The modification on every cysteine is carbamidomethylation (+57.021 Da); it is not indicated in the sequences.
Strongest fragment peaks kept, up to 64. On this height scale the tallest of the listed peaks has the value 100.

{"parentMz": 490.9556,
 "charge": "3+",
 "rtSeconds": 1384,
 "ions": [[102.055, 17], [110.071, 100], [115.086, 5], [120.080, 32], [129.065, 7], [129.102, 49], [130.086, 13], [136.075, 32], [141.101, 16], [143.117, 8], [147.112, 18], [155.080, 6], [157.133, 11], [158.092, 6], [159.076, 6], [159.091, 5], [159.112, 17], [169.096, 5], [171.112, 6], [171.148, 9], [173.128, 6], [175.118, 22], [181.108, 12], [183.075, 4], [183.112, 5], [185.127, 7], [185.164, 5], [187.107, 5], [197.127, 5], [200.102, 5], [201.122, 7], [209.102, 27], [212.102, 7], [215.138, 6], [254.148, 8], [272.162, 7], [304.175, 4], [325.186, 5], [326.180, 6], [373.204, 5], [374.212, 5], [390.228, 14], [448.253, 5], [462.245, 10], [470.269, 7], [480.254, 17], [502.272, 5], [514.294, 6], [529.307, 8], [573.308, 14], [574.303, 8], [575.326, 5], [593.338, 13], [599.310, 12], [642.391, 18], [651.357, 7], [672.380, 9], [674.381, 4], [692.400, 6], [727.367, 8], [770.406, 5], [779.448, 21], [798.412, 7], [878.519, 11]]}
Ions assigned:
ion	m/z
Imm-H	110.071
y1-H2O	129.102
b2	209.102
y6	779.448
y1	147.112
y5	642.391
Imm-E	102.055
b5	480.254
y6++	390.228
y1-NH3	130.086
b6	593.338
a2	181.108
y7	878.519
int AL-CO	157.133
b5-H2O	462.245
y4	529.307
int LS	201.122
int AL	185.127
int LS-CO	173.128
b7	692.400
int SA	159.076
y3++	187.107
int LS-H2O	183.112
y3	373.204
b6-H2O	575.326
b3-H2O	304.175
Call: HALSAIVHLRPEK
P(correct): 99%
Other contenders: none
Modified residues: none
Molecular formula: C66H111N21O17
Intensity explained: 55%
Bond coverage: 8 of 12
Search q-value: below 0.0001

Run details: The sample originates from Phaeodactylum tricornutum. Cells grown in Mf medium, then 3 days iron-deficient ± 1 µM Ga(III)-DFCH; sonication with digitonin, acetone precipitation, trypsin digestion, ZipTip desalting; nanoLC C18 50 cm, 2 h gradient, Q Exactive Plus, HCD Top20 DDA. Recorded for this sample: material: cells. Proteolysis: trypsin. The instrument used was Q Exactive Plus.